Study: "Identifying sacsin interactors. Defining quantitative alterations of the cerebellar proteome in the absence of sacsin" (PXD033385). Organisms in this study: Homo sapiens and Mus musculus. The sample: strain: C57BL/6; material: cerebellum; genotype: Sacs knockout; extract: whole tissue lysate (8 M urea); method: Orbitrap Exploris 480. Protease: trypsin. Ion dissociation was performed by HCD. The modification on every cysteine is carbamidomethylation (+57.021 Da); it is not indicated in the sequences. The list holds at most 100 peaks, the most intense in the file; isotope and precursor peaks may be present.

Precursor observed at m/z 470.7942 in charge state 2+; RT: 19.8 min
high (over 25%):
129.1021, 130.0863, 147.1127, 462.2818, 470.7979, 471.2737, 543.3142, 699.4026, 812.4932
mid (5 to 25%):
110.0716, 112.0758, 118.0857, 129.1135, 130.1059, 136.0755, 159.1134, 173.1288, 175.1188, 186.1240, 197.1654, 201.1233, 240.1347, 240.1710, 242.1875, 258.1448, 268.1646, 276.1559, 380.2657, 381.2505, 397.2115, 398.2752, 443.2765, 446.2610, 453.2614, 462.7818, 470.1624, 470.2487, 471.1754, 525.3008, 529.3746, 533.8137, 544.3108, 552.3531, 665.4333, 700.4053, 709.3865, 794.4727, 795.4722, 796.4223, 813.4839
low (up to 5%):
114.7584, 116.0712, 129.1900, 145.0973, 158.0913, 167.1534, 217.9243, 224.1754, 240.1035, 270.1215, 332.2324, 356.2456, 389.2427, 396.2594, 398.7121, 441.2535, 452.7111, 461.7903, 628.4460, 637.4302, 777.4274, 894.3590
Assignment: KLK(fo)PGLEK
Match probability: 0.90
Modifications: formylation on K3
Precursor mass error: -1.6 ppm
Explained intensity: 64%
Bond coverage: 7 of 7
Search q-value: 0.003
Residues the ladder does not order: none
Fragment annotation: 147.1127 y1, 276.1559 y2, 389.2427 y3, 446.2610 y4, 543.3142 y5, 699.4026 y6, 812.4932 y7, 242.1875 b2, 398.2752 b3, 552.3531 b5, 665.4333 b6, 794.4727 b7, 129.1021 y1-H2O, 130.0863 y1-NH3, 258.1448 y2-H2O, 525.3008 y5-H2O, 224.1754 b2-H2O, 380.2657 b3-H2O, 381.2505 b3-NH3, 268.1646 b5-NH3 2+, 461.7903 precursor-H2O 2+, 462.2818 precursor-NH3 2+, 470.7979 precursor 2+, 397.2115 internal-PGLE, 462.7818 precursor-NH3 2+ 13C, 700.4053 y6 13C, 795.4722 b7 13C